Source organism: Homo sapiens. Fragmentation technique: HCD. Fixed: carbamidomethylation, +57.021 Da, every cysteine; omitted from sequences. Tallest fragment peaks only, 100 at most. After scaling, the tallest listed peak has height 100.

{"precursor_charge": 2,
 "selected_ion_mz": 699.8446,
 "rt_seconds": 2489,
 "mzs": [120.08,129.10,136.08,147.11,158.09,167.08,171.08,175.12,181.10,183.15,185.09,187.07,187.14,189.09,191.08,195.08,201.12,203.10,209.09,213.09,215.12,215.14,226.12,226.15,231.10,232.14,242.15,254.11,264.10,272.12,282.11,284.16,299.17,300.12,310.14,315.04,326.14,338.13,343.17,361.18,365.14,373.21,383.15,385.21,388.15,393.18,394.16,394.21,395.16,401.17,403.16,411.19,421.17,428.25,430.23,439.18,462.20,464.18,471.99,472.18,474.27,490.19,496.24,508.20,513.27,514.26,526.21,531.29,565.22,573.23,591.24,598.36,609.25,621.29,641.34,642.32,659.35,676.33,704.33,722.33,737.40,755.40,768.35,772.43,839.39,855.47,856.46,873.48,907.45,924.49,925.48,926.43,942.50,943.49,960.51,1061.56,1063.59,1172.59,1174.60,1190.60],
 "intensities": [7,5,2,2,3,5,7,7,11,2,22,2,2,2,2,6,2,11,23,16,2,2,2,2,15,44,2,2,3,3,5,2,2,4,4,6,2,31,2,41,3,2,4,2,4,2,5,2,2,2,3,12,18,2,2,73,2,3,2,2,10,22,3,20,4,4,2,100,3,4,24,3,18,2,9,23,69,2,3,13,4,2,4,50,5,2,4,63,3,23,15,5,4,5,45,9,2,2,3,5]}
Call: (pyro)-QPETSTLQGLEGR
Assignment confidence: near certain
Lower-ranked matches: none
Elemental formula: C58H95N17O23; Calculated mass: 1397.6787 Da; Precursor error: -2.9 ppm; Intensity explained: 76%; Source protein: Centrosomal protein 43 (CEP43, O95684); Position in protein: 95-107; Residues whose order the peaks leave open: Q1-P2
Ion assignments: 158.09 -> y1-NH3, 171.08 -> internal TS-H2O, 175.12 -> y1, 181.10 -> a2, 187.07 -> internal EG, 187.14 -> internal TL-CO, 189.09 -> internal TS, 191.08 -> b2-H2O, 203.10 -> internal ET-CO, 209.09 -> b2, 213.09 -> internal ET-H2O, 215.12 -> y2-NH3, 215.14 -> internal TL, 231.10 -> internal ET, 232.14 -> y2, 242.15 -> internal LQ, 299.17 -> internal LQG, 310.14 -> a3, 338.13 -> b3, 343.17 -> y3-H2O, 361.18 -> y3, 411.19 -> a4, 421.17 -> b4-H2O, 430.23 -> internal STLQ, 439.18 -> b4, 474.27 -> y4, 508.20 -> b5-H2O, 513.27 -> y5-H2O, 514.26 -> y5-NH3, 526.21 -> b5, 531.29 -> y5, 609.25 -> b6-H2O, 641.34 -> y6-H2O, 642.32 -> y6-NH3, 659.35 -> y6, 722.33 -> b7-H2O, 755.40 -> y7-NH3, 772.43 -> y7, 855.47 -> y8-H2O, 856.46 -> y8-NH3, 873.48 -> y8, 942.50 -> y9-H2O, 943.49 -> y9-NH3, 960.51 -> y9, 1061.56 -> y10, 1172.59 -> y11-H2O, 1190.60 -> y11